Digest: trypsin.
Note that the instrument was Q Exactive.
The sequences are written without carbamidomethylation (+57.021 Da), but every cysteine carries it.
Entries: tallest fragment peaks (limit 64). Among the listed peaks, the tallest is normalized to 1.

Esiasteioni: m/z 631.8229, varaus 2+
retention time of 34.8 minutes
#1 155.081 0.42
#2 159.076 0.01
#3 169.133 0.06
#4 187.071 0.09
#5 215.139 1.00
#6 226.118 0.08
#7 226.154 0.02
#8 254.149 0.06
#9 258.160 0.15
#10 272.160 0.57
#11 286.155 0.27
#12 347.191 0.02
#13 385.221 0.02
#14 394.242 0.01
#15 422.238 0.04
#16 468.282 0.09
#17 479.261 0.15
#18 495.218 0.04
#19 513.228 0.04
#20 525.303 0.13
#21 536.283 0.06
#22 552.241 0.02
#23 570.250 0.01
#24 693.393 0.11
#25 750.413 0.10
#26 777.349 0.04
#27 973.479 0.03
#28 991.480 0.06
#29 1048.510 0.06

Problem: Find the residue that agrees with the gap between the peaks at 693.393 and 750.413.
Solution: The gap comes to 57.020. The residue that fits is glycine (G), residue mass 57.021.

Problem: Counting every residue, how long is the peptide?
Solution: 15 residues in total.

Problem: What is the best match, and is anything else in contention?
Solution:
1) GETGPAGPAGPVGPV (near certain, 99%)

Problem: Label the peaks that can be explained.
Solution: 215.139 y2, 272.160 y3, 155.081 GP internal, 479.261 PAGPVG internal, 525.303 y6, 693.393 y8, 750.413 y9, 187.071 b2, 468.282 y5, 226.118 GPA internal, 1048.510 b13, 991.480 b12, 254.149 y3-H2O, 777.349 b10-H2O, 422.238 PAGPV internal, 495.218 b6-H2O, 513.228 b6, 973.479 b12-H2O, 552.241 b7-H2O, 570.250 b7, 159.076 a2

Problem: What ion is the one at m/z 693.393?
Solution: m/z 693.393, ion y8, the last 8 residues (PAGPVGPV), charge 1+.

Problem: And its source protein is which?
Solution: Collagen alpha-1(I) chain (COL1A1, P02452), residues 1067 to 1081.